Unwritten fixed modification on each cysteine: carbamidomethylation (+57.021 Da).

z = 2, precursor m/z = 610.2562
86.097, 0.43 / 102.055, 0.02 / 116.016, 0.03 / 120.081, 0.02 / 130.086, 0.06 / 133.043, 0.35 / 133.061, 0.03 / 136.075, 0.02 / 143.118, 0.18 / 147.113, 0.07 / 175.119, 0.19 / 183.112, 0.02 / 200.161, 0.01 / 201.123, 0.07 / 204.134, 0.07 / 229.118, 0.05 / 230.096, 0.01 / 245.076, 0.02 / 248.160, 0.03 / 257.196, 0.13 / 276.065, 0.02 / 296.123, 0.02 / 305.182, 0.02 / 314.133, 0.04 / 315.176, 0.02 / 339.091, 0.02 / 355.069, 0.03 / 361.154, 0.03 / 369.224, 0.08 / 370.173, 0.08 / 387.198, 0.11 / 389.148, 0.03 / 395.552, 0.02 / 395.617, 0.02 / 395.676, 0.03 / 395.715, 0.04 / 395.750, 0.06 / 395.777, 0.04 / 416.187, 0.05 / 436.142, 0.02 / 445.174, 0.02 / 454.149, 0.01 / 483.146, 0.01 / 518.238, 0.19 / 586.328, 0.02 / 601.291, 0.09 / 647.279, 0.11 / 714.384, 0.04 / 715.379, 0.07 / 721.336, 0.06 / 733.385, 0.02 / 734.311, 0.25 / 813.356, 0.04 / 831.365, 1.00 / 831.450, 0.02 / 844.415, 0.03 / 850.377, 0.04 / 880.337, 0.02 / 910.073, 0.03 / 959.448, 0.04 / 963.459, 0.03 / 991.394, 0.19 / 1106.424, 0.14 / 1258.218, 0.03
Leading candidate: IDCPSEMPDR (almost certain)
Modifications: only the fixed ones
Elemental formula: C48H78N14O19S2
Bonds covered: 8 of 9
Protein's organism: Schistosoma mansoni
Order not fixed by the main ion series: P8-D9
Explained peaks: 86.097 Imm-L/I | 102.055 Imm-E | 133.043 Imm-C(cam) | 175.119 y1 | 201.123 a2 | 229.118 b2 | 276.065 int(DC) | 296.123 int(PSE-H2O) | 314.133 int(PSE) | 361.154 a3 | 370.173 y3-NH3 | 387.198 y3 | 389.148 b3 | 416.187 y7++ | 445.174 int(PSEM) | 518.238 y4 | 647.279 y5 | 734.311 y6 | 813.356 y7-H2O | 831.365 y7 | 991.394 y8 | 1106.424 y9

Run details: The sample analysed here came from Schistosoma mansoni. Recorded for this sample: material: esophageal fragment of adult worm; time: adult, 45 days after mouse infection. For digestion, trypsin was used. The spectra were recorded on Q Exactive HF.